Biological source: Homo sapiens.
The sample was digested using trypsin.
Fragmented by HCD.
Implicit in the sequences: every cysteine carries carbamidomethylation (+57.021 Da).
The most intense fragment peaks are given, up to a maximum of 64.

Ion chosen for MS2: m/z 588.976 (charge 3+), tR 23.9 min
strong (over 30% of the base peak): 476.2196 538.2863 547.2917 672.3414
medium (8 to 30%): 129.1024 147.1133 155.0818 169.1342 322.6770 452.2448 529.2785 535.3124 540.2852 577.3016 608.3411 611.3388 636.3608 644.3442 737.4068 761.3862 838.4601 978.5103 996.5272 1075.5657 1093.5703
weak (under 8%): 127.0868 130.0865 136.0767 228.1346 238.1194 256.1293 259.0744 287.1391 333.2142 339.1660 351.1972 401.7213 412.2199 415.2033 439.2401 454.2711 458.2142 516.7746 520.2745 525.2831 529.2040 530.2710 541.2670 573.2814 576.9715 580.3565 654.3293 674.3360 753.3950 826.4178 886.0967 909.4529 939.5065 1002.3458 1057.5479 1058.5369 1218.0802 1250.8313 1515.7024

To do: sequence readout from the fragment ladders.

With m/z 588.976 and charge 3+, the precursor has a neutral mass of 1763.906 Da.

y series | from C-terminus | start H2O + H+ (19.018):
y1 147.1133: +128.0955 = K
y3 333.2142: +186.1009 = perhaps S + V (order unknown)
y5 535.3124: +202.0982 = maybe T + T
y6 636.3608: +101.0484 = T
y7 737.4068: +101.0460 = T
y8 838.4601: +101.0533 = T
y9 939.5065: +101.0464 = T
y10 996.5272: +57.0207 = G
y11 1093.5703: +97.0431 = P
Step from the last y ion to MH+: 671.34 = a gap, left open

From the N-terminus, the b series, with one proton (1.007) as its origin:
b ion 476.2196: +475.2123 = a gap, left open
b ion 573.2814: +97.0618 = P
b ion 672.3414: +99.0600 = V
b ion 826.4178: +154.0764 = perhaps G + P (order unknown)

What the steps support is [475.2123 Da]PVPGTTTT[202.0982 Da][186.1009 Da]K; they leave the rest open.

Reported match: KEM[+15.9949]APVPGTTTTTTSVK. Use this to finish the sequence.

475.2123 = KEM[+15.9949]A (calculated 475.210)
202.0982 = TT (calculated 202.095)
186.1009 = SV (calculated 186.100)
The whole peptide comes to 1763.898 Da, against 1763.906 measured.

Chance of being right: 99%
Identified fragments:
| m/z | ion |
|---|---|
| 127.0868 | internal PG-CO |
| 129.1024 | y1-H2O |
| 130.0865 | y1-NH3 |
| 147.1133 | y1 |
| 155.0818 | internal PG |
| 238.1194 | internal PGT-H2O |
| 256.1293 | internal PGT |
| 287.1391 | b5²⁺ |
| 333.2142 | y3 |
| 412.2199 | b4-CH4SO |
| 415.2033 | internal M[+15.9949]APV |
| 458.2142 | b4-H2O |
| 476.2196 | b4 |
| 535.3124 | y5 |
| 538.2863 | y11-H2O²⁺ |
| 547.2917 | y11²⁺ |
| 573.2814 | b5 |
| 608.3411 | b6-CH4SO |
| 636.3608 | y6 |
| 644.3442 | a6 |
| 654.3293 | b6-H2O |
| 672.3414 | b6 |
| 737.4068 | y7 |
| 826.4178 | b8 |
| 838.4601 | y8 |
| 909.4529 | b9-H2O |
| 939.5065 | y9 |
| 978.5103 | y10-H2O |
| 996.5272 | y10 |
| 1075.5657 | y11-H2O |
| 1093.5703 | y11 |